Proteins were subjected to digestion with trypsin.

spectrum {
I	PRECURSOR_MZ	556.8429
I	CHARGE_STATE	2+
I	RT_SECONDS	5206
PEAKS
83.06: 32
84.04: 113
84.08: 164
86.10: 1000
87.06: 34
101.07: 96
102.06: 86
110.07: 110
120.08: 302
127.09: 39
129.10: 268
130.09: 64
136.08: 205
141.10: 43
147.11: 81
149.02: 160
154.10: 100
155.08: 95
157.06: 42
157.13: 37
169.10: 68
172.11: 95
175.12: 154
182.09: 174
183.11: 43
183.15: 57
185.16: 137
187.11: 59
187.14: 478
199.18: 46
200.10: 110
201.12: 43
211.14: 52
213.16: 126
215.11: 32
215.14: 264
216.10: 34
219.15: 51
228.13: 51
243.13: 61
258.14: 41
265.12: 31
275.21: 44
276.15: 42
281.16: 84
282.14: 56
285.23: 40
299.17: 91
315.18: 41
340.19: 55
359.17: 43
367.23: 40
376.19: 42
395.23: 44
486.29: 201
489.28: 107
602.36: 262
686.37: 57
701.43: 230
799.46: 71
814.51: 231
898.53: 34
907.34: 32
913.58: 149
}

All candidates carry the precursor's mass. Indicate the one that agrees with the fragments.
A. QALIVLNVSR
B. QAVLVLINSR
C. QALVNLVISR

Candidate B, QAVLVLINSR. Count the b and y ions that match: 3 for A, 9 for B and 4 for C.

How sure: 99%
Peak identities: 175.12 -> y1 | 376.19 -> y3 | 489.28 -> y4 | 602.36 -> y5 | 701.43 -> y6 | 814.51 -> y7 | 913.58 -> y8 | 200.10 -> b2 | 299.17 -> b3 | 359.17 -> y3-NH3 | 182.09 -> b2-H2O | 281.16 -> b3-H2O | 282.14 -> b3-NH3 | 395.23 -> b4-NH3 | 101.07 -> a1 | 172.11 -> a2 | 185.16 -> internal-VL-CO | 213.16 -> internal-VL | 228.13 -> internal-IN | 84.04 -> immonium Q-NH3 | 86.10 -> immonium L/I | 87.06 -> immonium N